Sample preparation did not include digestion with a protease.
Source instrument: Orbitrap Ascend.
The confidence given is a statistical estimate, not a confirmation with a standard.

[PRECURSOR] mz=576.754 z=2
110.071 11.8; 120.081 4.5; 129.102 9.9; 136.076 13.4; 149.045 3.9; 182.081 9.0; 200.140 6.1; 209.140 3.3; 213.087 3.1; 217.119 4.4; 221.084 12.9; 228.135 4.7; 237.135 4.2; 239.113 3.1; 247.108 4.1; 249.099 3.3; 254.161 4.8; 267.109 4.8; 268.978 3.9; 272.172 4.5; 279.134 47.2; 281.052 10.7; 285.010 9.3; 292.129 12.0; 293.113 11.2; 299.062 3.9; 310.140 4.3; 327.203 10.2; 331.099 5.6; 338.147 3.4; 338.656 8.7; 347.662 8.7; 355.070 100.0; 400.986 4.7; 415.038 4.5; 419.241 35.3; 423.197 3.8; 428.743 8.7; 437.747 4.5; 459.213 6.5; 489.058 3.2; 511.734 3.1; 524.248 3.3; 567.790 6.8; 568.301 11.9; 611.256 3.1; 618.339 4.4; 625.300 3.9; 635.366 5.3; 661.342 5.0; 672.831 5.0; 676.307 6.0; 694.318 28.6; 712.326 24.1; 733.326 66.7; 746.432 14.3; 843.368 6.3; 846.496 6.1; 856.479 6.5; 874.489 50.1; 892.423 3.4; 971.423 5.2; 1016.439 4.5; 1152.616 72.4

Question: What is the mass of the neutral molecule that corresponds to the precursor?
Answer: In daltons, 1151.493, from (m/z − 1.00728) × 2.

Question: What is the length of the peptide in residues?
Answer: The peptide has 10 residues.

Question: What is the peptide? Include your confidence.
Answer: HVDATTSMQY (prob. 99%)

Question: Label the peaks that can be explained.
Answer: 182.081 -> y_1, 310.140 -> y_2, 237.135 -> b_2, 423.197 -> b_4, 524.248 -> b_5, 625.300 -> b_6, 712.326 -> b_7, 843.368 -> b_8, 971.423 -> b_9, 292.129 -> y_2-H2O, 293.113 -> y_2-NH3, 611.256 -> y_5-H2O, 694.318 -> b_7-H2O, 347.662 -> b_7-H2O²⁺, 209.140 -> a_2, 110.071 -> imm(H), 136.076 -> imm(Y)

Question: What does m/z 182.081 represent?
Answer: Assignment for m/z 182.081: y_1, i.e. the last residue (Y), charge 1+.

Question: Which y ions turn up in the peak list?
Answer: y1 and y2.

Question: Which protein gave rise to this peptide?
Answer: Bridge-like lipid transfer protein family member 1 (BLTP1, Q2LD37), residues 441 to 450.